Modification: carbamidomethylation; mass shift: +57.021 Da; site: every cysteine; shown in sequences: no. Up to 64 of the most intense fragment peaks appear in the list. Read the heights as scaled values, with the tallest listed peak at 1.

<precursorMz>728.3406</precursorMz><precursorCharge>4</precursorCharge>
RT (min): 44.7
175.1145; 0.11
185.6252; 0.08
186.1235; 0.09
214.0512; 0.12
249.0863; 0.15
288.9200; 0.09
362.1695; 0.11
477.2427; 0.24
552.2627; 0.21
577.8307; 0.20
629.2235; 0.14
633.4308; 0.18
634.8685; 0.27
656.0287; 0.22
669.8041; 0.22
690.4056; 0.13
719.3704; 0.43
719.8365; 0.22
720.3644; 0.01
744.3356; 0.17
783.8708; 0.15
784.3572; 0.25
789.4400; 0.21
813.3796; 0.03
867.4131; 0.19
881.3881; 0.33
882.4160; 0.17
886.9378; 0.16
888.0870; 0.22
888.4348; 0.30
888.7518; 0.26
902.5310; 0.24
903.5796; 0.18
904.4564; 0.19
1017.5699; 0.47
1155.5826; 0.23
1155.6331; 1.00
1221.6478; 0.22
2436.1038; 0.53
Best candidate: TM[+15.9949]LITHM[+15.9949]QDLQEVTQEVHYENYR (prob. 0.90)
Mods: oxidation on M2 and oxidation on M7
Formula: C124H192N34O43S2
Monoisotopic mass: 2909.3324 Da
Mass error: +0.3 ppm
Explained intensity: 21%
Measured neutral mass: 2909.333 Da
Order taken from the database: T1-M2, T5-Q11, E12-V13, T14-V17, Y19-R23
Peak annotations:
  744.3356 y_5
  881.3881 y_6
  669.8041 y_10(2+)
  783.8708 y_12(2+)
  2436.1038 y_19
  888.0870 y_21(3+)
  249.0863 b_2
  362.1695 b_3

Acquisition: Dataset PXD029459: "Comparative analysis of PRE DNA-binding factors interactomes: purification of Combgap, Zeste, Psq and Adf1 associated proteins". Organism of origin: Drosophila melanogaster. Sample conditions: strain: S2 cells; material: nuclear extract; extract: immunoprecipitation eluate. Protease for the digest: trypsin. What were the spectra measured on? Orbitrap Fusion Lumos.